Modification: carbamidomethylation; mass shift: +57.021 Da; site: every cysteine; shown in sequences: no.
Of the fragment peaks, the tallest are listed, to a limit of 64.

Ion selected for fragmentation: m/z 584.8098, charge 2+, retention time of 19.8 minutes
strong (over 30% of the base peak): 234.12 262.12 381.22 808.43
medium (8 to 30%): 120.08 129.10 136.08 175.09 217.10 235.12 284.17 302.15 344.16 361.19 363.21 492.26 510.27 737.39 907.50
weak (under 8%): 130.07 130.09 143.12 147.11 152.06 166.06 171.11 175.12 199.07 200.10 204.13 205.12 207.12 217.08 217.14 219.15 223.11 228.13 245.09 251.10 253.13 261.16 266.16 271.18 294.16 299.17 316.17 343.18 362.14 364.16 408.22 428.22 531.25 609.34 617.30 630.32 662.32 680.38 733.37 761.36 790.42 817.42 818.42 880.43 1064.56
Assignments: imm(F) 120.08, y1-18 129.10, y1-17 130.09, VA-28 internal 143.12, y1 147.11, VA internal 171.11, AGA internal 200.10, PH-28 internal 207.12, VAG internal 228.13, a2 234.12, PH internal 235.12, b2-17 245.09, b2 262.12, y2-18 266.16, y2 284.17, VAGA internal 299.17, b3-18 343.18, b3-17 344.16, b3 361.19, y3-18 363.21, EPH internal 364.16, y3 381.22, y4-18 492.26, y4 510.27, y5 609.34, y7 737.39, y8-18 790.42, y8 808.43, y9 907.50
Best match: NFVAGAVEPHK
Reliability: 99%
PTMs: none | Molecular formula: C53H81N15O15 | Share of listed intensity explained: 75% | Stretches of unproven order: N1-F2, G5-A6

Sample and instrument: The biological source of the sample is Homo sapiens. These are HCD spectra.